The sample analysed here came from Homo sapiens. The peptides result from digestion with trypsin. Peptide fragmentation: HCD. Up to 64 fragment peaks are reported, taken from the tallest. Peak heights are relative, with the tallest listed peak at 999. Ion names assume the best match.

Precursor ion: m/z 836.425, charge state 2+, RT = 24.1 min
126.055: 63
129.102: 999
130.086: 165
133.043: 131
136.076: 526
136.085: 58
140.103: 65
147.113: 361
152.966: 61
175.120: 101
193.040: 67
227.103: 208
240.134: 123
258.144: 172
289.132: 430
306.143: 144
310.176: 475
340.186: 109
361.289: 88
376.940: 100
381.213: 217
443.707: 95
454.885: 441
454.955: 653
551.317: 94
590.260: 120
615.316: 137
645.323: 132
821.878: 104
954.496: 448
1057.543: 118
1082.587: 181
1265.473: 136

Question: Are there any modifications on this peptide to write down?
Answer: Yes. To report: deamidation on Q2 and carbamidomethylation on C5.

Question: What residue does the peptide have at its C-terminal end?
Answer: Lysine [K].

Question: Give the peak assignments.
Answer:
- y1, 147.113
- y2, 310.176
- y3, 381.213
- y5, 615.316
- y8, 954.496
- y9, 1082.587
- b2, 258.144
- b5, 590.260
- b9, 1057.543
- y1-H2O, 129.102
- y1-NH3, 130.086
- b2-H2O, 240.134
- internal PE, 227.103
- internal C[Carbamidomethyl]K, 289.132
- internal AYA, 306.143
- internal PEI, 340.186
- internal PEIAYA, 645.323
- imm C(cam), 133.043
- imm Y, 136.076

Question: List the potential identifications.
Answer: KQ[Deamidated]TAC[Carbamidomethyl]KPEIAYAYK
Reliability: very strong

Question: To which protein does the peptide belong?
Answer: Complement C5 (C5, P01031), residues 1549 to 1562.

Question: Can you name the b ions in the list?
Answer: b2, b5 and b9.

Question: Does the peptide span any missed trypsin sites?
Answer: Yes; the enzyme missed 1, after K1.